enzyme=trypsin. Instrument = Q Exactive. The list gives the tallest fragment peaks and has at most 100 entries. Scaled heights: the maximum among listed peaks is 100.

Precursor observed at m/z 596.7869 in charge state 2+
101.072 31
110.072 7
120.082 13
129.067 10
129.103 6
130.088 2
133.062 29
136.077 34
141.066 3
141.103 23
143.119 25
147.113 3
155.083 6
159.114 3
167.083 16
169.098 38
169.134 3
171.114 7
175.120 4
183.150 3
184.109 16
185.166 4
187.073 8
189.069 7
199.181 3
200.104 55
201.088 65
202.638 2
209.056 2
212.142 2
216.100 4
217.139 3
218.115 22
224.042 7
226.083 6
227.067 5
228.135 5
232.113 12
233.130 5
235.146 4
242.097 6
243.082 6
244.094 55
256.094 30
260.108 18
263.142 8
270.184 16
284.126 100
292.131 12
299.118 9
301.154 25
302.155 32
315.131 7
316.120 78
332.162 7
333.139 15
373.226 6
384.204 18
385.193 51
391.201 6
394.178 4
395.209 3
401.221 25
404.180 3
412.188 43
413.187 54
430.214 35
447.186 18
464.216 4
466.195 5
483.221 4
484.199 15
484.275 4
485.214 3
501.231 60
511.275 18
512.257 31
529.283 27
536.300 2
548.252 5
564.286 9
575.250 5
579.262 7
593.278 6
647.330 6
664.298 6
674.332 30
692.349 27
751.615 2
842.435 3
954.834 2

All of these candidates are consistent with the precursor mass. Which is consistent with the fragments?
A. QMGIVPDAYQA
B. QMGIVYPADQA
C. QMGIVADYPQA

Option B: QMGIVYPADQA.

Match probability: 99%
Fragment ions: y2 +QA 218.115, y3 +D 333.139, y4 +A 404.180, y5 +P 501.231, y6 +Y 664.298, b2 +QM 260.108, b4 +GI 430.214, b5 +V 529.283, b6 +Y 692.349, y2-H2O 200.104, y2-NH3 201.088, y3-H2O 315.131, y3-NH3 316.120, y5-H2O 483.221, b2-H2O 242.097, b2-NH3 243.082, b3-H2O 299.118, b4-NH3 413.187, b5-H2O 511.275, b5-NH3 512.257, b6-H2O 674.332, b8-H2O 842.435, a1 101.072, a2 232.113, internal PA-CO 141.103, internal GI-CO 143.119, internal PA 169.098, internal GI 171.114, internal AD 187.073, internal MG 189.069, internal DQ-CO 216.100, internal VY-CO 235.146, internal DQ 244.094, internal VY 263.142, internal GIV 270.184, internal PAD 284.126, internal MGI 302.155, internal YPA 332.162, internal MGIV 401.221, internal PADQ 412.188, internal YPAD 447.186, immonium Y 136.077